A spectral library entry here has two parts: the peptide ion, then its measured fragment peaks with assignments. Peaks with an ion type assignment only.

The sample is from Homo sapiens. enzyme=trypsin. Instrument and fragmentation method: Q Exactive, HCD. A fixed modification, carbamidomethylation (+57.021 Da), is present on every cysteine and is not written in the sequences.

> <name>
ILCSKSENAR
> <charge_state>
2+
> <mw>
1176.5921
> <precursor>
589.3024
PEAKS
[84.0451,7%] imm(E-H2O),
[84.0812,36%] imm(K-NH3),
[86.0969,98%] imm(L/I),
[101.1078,3%] imm(K),
[102.0554,5%] imm(E),
[133.0429,44%] imm(C(cam)),
[175.1196,24%] y(1)+,
[199.1802,67%] a(2)+,
[216.1349,8%] int(SK),
[227.1750,31%] b(2)+,
[246.1566,14%] y(2)+,
[248.0702,6%] int(CS),
[360.2014,7%] y(3)+,
[376.1664,6%] int(CSK),
[387.2083,16%] b(3)+,
[396.2051,4%] y(7)++,
[467.2121,6%] y(8)-H2O++,
[467.7081,13%] y(8)-NH3++,
[476.2183,100%] y(8)++,
[489.2374,6%] y(4)+,
[532.7608,71%] y(9)++,
[576.2716,54%] y(5)+,
[580.7844,4%] parent-NH3++,
[704.3666,23%] y(6)+,
[791.4025,61%] y(7)+,
[932.4397,4%] b(8)+,
[951.4299,75%] y(8)+,
[1064.5181,6%] y(9)+
Estimated confidence: very high, 99%

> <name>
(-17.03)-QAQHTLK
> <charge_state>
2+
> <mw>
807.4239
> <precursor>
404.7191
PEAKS
[74.0606,7%] imm(T),
[84.0450,18%] a(1)+,
[84.0813,70%] imm(K-NH3),
[86.0968,29%] imm(L/I),
[101.0712,44%] imm(Q),
[101.1079,3%] imm(K),
[110.0716,42%] imm(H),
[129.1022,100%] y(1)-H2O+,
[130.0862,72%] y(1)-NH3+,
[147.1125,97%] y(1)+,
[155.0815,20%] a(2)+,
[183.0766,15%] b(2)+,
[200.1028,14%] int(AQ),
[221.1039,4%] int(HT-H2O),
[239.1131,14%] int(HT),
[249.6550,4%] y(4)++,
[260.1965,22%] y(2)+,
[304.6783,7%] y(5)-H2O++,
[305.1718,13%] y(5)-NH3++,
[311.1348,15%] b(3)+,
[361.2440,27%] y(3)+,
[396.2069,38%] parent-NH3++,
[420.1990,16%] a(4)+,
[448.1964,29%] b(4)+,
[480.2891,6%] y(4)-H2O+,
[498.3012,23%] y(4)+,
[521.2448,5%] a(5)+,
[531.2331,26%] b(5)-H2O+,
[549.2391,45%] b(5)+,
[644.3154,7%] b(6)-H2O+
Estimated confidence: very high, 99%

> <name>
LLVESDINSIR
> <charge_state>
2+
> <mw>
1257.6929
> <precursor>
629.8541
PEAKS
[102.0552,2%] imm(E),
[175.1188,11%] y(1)+,
[185.1647,11%] int(LV-CO),
[199.1803,100%] a(2)+,
[201.1232,17%] int(SI),
[213.1598,7%] int(LV),
[227.1751,98%] b(2)+,
[229.1178,19%] int(VE),
[288.2030,3%] y(2)+,
[298.1406,1%] int(VES-H2O),
[316.1482,2%] int(VES),
[326.2435,9%] b(3)+,
[342.2018,3%] int(LVE),
[375.2344,11%] y(3)+,
[431.1759,3%] int(VESD),
[455.2857,2%] b(4)+,
[472.2480,3%] y(4)-NH3+,
[489.2780,12%] y(4)+,
[516.7672,3%] y(9)++,
[602.3616,20%] y(5)+,
[717.3878,12%] y(6)+,
[787.3915,1%] y(7)-NH3+,
[804.4200,56%] y(7)+,
[915.4491,10%] y(8)-H2O+,
[933.4625,67%] y(8)+,
[1032.5299,75%] y(9)+,
[1145.6221,6%] y(10)+
Estimated confidence: very high, 99%

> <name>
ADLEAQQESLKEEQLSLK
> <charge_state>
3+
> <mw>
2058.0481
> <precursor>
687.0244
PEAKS
[147.1125,19%] y(1)+,
[159.0760,16%] a(2)+,
[173.1281,7%] int(SL-CO),
[187.0709,28%] b(2)+,
[200.1023,9%] int(AQ),
[201.1227,23%] int(SL),
[215.1385,25%] int(LE-CO),
[229.1171,9%] int(DL),
[240.0970,6%] int(QE-H2O),
[242.1497,5%] int(QL),
[243.1330,26%] int(LE),
[258.1070,6%] int(QE),
[260.1966,10%] y(2)+,
[272.1616,5%] a(3)+,
[300.1539,21%] b(3)+,
[314.1710,7%] int(LEA),
[347.2275,13%] y(3)+,
[411.1870,5%] b(4)-H2O+,
[429.1975,9%] b(4)+,
[460.3139,8%] y(4)+,
[500.2320,5%] b(5)+,
[587.8378,8%] y(10)++,
[588.3788,5%] y(5)+,
[707.3862,5%] y(12)-H2O++,
[707.8771,18%] y(12)-NH3++,
[716.3878,12%] y(12)++,
[717.4117,11%] y(6)+,
[771.4106,12%] y(13)-H2O++,
[771.9055,30%] y(13)-NH3++,
[780.4177,17%] y(13)++,
[806.9254,5%] y(14)-H2O++,
[807.4260,8%] y(14)-NH3++,
[815.9344,100%] y(14)++,
[828.4487,5%] y(7)-H2O+,
[846.4573,19%] y(7)+,
[871.4537,22%] y(15)-H2O++,
[880.4568,59%] y(15)++,
[936.9987,23%] y(16)++,
[974.5548,18%] y(8)+,
[994.5094,7%] y(17)++,
[1087.6404,7%] y(9)+,
[1174.6714,12%] y(10)+,
[1303.7104,10%] y(11)+,
[1414.7454,5%] y(12)-NH3+
Estimated confidence: very high, 99%

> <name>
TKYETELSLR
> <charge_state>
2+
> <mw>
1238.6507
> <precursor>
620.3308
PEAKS
[86.0968,78%] imm(L/I),
[102.0552,15%] imm(E),
[112.0872,5%] imm(R-NH3),
[136.0754,21%] imm(Y),
[158.0924,5%] y(1)-NH3+,
[173.1279,8%] int(LS-CO),
[175.1187,43%] y(1)+,
[201.1235,8%] int(LS),
[212.1384,14%] b(2)-H2O+,
[213.1239,5%] b(2)-NH3+,
[215.1386,23%] int(EL-CO),
[230.1493,45%] b(2)+,
[243.1326,17%] int(EL),
[375.2014,4%] b(3)-H2O+,
[393.2129,14%] b(3)+,
[488.3208,9%] y(4)+,
[569.8080,12%] y(9)++,
[611.8243,5%] parent-NH3++,
[617.3660,8%] y(5)+,
[718.4067,24%] y(6)+,
[847.4509,38%] y(7)+,
[1010.5130,100%] y(8)+
Estimated confidence: very high, 99%